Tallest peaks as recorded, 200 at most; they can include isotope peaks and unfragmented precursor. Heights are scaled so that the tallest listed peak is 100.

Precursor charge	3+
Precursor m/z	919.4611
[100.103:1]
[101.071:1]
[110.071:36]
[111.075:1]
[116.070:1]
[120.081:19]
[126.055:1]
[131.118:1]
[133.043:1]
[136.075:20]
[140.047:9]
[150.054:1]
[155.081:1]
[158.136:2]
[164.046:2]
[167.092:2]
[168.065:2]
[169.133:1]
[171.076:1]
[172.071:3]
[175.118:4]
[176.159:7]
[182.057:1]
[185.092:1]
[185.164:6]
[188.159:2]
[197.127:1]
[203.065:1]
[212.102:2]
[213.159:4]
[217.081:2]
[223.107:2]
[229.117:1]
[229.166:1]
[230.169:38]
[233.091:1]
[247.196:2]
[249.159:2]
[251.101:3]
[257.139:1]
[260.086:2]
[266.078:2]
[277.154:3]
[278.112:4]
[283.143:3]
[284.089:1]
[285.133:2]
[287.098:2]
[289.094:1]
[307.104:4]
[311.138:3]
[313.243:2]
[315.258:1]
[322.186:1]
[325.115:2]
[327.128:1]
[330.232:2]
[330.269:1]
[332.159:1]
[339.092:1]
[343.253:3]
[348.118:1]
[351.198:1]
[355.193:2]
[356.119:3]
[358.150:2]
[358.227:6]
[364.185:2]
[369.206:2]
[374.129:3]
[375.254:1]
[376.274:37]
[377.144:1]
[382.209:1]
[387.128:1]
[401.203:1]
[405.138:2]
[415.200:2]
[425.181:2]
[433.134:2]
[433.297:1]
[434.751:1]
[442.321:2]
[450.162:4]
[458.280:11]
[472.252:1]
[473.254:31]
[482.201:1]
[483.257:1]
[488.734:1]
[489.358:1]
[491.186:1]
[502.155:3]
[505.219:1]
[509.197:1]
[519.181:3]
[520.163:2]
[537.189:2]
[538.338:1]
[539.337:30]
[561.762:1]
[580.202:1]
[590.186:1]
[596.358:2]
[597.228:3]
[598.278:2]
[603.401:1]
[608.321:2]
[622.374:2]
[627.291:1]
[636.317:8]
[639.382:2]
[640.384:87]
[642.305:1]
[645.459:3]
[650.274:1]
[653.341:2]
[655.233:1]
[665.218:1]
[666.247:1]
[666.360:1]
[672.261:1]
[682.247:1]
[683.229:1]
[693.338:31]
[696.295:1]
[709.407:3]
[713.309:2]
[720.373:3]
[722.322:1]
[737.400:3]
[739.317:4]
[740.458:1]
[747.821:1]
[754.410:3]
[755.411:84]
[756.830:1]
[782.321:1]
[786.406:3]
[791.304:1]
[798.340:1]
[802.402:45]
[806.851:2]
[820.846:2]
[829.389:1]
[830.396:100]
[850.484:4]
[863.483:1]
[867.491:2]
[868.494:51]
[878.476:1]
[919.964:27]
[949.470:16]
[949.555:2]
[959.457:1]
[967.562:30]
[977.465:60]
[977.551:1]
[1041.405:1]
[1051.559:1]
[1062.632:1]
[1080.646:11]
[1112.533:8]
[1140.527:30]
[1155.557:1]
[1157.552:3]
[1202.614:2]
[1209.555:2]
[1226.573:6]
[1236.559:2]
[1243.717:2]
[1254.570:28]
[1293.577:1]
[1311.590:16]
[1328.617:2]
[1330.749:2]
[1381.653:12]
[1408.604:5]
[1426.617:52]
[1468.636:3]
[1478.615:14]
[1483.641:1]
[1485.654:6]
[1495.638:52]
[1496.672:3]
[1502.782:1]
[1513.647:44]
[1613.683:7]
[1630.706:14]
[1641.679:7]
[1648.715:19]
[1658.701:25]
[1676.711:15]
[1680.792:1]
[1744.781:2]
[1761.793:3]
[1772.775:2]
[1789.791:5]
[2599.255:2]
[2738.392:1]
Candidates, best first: {"[TMT6plex]-QDYGHFYNGDSYIVLN[Deamidated]TYK[TMT6plex]": "very high"}
Formula: C122[13C]8H184N26[15N]2O38
Calculated mass: 2755.3535 Da
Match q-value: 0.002
Protein match: Gelsolin-like domain-containing protein (NEMVEDRAFT_v1g98719, A7RZ87)
Position in protein: 64-82
Taxon: Nematostella vectensis
Observed mass: 2755.361 Da
Annotated peaks: 101.071 is immonium Q, 110.071 is immonium H, 111.075 is immonium H isotope, 120.081 is immonium F, 136.075 is immonium Y, 172.071 is internal NG, 185.164 is internal IV-CO, 203.065 is internal DS, 213.159 is internal IV, 217.081 is internal N[Deamidated]T, 223.107 is internal SY-CO, 229.117 is internal LN[Deamidated], 230.169 is intact tag, 233.091 is internal SY-H2O, 249.159 is internal YI-CO, 251.101 is internal SY, 257.139 is internal HF-CO, 260.086 is internal GDS, 277.154 is internal YI, 278.112 is internal YN, 283.143 is internal FY-CO, 285.133 is internal HF, 287.098 is internal NGD, 311.138 is internal FY, 330.232 is a1, 358.150 is internal YGH, 358.227 is b1, 364.185 is internal SYI, 369.206 is y4-H2O 2+, 374.129 is internal NGDS, 376.274 is y1, 425.181 is internal FYN, 434.751 is y5 2+, 450.162 is internal YNGD, 473.254 is b2, 482.201 is internal FYNG, 505.219 is internal YGHF, 539.337 is y2, 561.762 is b7-H2O 2+, 608.321 is a3, 622.374 is y3-H2O, 636.317 is b3, 640.384 is y3, 693.338 is b4, 737.400 is y4-H2O, 755.411 is y4, 802.402 is a5, 830.396 is b5, 850.484 is y5-H2O, 868.494 is y5, 949.470 is a6, 949.555 is y6-H2O, 959.457 is b6-H2O, 967.562 is y6, 977.465 is b6, 1062.632 is y7-H2O, 1080.646 is y7, 1112.533 is a7, 1140.527 is b7, 1226.573 is a8, 1236.559 is b8-H2O, 1243.717 is y8, 1254.570 is b8, 1293.577 is b9-H2O, 1311.590 is b9, 1330.749 is y9, 1408.604 is b10-H2O, 1426.617 is b10, 1485.654 is a11, 1495.638 is b11-H2O, 1502.782 is y11, 1513.647 is b11, 1648.715 is a12, 1658.701 is b12-H2O, 1676.711 is b12, 1761.793 is a13, 1772.775 is b13-NH3, 1789.791 is b13

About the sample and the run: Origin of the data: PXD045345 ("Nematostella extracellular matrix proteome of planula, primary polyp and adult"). Organism(s): Nematostella vectensis. Conditions of this sample: material: decellularized mesoglea (extracellular matrix). Digest: trypsin. Run on Q Exactive.